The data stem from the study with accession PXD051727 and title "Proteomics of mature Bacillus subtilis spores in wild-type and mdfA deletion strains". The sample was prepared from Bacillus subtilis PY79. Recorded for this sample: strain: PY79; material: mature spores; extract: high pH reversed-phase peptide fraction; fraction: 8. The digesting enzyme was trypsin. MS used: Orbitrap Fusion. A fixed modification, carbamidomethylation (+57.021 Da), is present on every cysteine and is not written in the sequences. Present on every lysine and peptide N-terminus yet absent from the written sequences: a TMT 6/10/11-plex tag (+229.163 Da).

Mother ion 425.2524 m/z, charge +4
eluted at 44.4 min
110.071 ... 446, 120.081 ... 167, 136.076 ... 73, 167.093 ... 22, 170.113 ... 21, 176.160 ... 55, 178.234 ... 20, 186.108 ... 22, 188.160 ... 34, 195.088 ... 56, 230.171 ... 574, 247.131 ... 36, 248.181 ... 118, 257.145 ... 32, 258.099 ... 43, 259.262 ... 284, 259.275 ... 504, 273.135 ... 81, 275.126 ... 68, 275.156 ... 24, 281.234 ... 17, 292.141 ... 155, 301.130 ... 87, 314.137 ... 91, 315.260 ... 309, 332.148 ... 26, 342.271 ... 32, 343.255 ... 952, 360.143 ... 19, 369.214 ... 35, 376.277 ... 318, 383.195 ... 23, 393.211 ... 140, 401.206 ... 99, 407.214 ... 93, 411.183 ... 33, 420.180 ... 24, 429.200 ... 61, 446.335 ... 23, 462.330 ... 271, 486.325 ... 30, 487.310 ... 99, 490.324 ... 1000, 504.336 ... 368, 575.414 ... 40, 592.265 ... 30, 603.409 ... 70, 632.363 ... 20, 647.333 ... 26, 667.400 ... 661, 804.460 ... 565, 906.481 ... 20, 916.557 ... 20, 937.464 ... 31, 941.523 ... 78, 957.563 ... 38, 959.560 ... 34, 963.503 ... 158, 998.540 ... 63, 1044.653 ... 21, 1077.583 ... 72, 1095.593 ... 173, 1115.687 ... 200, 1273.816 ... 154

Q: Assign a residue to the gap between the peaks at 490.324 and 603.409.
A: Here the gap is 113.085, a match for leucine or isoleucine (L/I) with its residue mass of 113.084.

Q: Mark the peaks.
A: y1 376.277, y2 504.336, y3 667.400, y4 804.460, y5 941.523, y6 998.540, y7 1095.593, b1 343.255, b2 490.324, b3 603.409, y2-H2O 486.325, y2-NH3 487.310, a1 315.260, a2 462.330, a3 575.414, internal GH-CO 167.093, internal GH 195.088, internal HH-CO 247.131, internal HY-CO 273.135, internal HH 275.126, internal PGH 292.141, internal HY 301.130, internal GHH 332.148, internal PGHH 429.200, internal PGHHY 592.265, immonium H 110.071, immonium F 120.081, immonium Y 136.076, tag ion 230.171

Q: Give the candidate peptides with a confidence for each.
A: LFIPGHHYQK
Estimated probability: 99%